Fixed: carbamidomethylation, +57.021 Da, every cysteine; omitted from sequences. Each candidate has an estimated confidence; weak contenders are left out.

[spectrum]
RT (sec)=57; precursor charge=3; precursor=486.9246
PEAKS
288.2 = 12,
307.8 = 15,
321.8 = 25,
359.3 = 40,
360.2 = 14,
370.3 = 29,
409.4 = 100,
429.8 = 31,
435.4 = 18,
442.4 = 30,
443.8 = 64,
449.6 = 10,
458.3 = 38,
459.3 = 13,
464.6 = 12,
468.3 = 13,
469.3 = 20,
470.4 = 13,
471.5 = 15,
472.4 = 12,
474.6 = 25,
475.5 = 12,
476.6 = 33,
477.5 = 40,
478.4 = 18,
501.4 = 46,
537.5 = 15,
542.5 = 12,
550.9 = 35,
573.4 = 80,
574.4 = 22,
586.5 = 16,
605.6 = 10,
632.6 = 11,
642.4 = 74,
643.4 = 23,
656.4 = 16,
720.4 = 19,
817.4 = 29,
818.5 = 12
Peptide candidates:
#1 VRENE[Methyl]PFDVALR [low]
#2 VRE[Methyl]NEPFDVALR [low]
Neutral mass: 1457.752 Da
Assignments (top candidate): 409.4 y7^2, 573.4 y5, 642.4 b5, 443.8 b7^2, 501.4 b8^2, 359.3 y3, 458.3 y4, 550.9 b9^2, 370.3 b6^2, 817.4 y7, 321.8 b5^2, 643.4 b5 M+1, 574.4 y5 M+1, 720.4 y6, 586.5 b10^2, 360.2 y3 M+1, 459.3 y4 M+1, 818.5 y7 M+1, 288.2 y2

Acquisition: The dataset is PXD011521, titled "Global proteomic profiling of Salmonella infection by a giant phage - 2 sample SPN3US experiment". The sample was digested using trypsin. Mass spectrometer: LTQ Orbitrap Velos. Fragment m/z values are accurate only to about 0.5.